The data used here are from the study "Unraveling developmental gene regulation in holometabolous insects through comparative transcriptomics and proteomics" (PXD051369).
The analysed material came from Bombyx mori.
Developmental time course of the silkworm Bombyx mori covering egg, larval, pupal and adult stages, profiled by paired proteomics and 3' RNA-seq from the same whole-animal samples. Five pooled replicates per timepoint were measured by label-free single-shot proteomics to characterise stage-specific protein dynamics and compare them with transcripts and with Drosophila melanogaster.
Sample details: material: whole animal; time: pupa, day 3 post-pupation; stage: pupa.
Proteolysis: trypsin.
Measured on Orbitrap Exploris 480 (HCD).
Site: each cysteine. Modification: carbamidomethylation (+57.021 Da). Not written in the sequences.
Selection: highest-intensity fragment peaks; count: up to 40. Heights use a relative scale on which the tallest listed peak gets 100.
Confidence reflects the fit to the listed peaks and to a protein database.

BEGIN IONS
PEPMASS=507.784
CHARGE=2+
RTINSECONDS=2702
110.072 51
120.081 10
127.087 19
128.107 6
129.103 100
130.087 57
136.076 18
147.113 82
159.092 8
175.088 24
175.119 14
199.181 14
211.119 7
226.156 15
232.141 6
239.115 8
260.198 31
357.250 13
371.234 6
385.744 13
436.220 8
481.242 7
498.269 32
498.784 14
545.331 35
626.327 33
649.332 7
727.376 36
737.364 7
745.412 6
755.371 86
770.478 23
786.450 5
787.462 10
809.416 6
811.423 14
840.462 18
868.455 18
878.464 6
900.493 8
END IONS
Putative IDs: {"(ac)-ARLDQELK": "80%"}
Measured neutral mass: 1013.553 Da
Peaks accounted for: 147.113 (y(1) +K); 260.198 (y(2) +L); 745.412 (y(6)); 498.269 (b(4)); 626.327 (b(5) +Q); 755.371 (b(6) +E); 868.455 (b(7) +L); 129.103 (y(1)-H2O); 130.087 (y(1)-NH3); 371.234 (y(3)-H2O); 481.242 (b(4)-NH3); 737.364 (b(6)-H2O); 727.376 (a(6)); 840.462 (a(7))